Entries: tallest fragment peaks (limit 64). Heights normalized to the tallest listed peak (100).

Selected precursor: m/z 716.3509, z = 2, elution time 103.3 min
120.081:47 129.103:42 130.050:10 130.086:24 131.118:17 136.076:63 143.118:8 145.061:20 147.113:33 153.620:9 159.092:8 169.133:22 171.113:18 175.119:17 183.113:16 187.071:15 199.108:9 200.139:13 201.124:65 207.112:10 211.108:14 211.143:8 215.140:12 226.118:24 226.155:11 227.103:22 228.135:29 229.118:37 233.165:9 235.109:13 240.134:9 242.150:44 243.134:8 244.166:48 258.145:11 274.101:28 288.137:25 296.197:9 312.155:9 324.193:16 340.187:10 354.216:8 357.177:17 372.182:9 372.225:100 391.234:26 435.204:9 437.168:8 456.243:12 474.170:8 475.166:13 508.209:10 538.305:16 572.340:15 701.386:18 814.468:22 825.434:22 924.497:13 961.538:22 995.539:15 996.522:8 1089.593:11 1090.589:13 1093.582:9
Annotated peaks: 147.113 = y1 +K; 244.166 = y2 +P; 391.234 = y3 +F; 538.305 = y4 +F; 825.434 = y7 +GMV; 924.497 = y8 +V; 995.539 = y9 +A; 145.061 = b2 +SG; 274.101 = b3 +E; 437.168 = b4 +Y; 508.209 = b5 +A; 129.103 = y1-H2O; 130.086 = y1-NH3; 226.155 = y2-H2O; 228.135 = int. AVG; 288.137 = int. VGM; 435.204 = int. GMVF; 120.081 = imm F; 136.076 = imm Y
Call: SGEYAVGMVFFPK - 0.99
Elemental formula: C68H98N14O18S; Monoisotopic mass: 1430.6904 Da; Matched intensity: 39%; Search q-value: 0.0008; Residues the ladder does not order: S1-G2, G7-V9

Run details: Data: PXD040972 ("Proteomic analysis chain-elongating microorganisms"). Recorded for this sample: organism: Clostridium kluyveri-dominated enrichment culture; material: cell pellet; medium: mineral medium. The protease used was trypsin. Mass spectrometer Q Exactive, fragmentation HCD.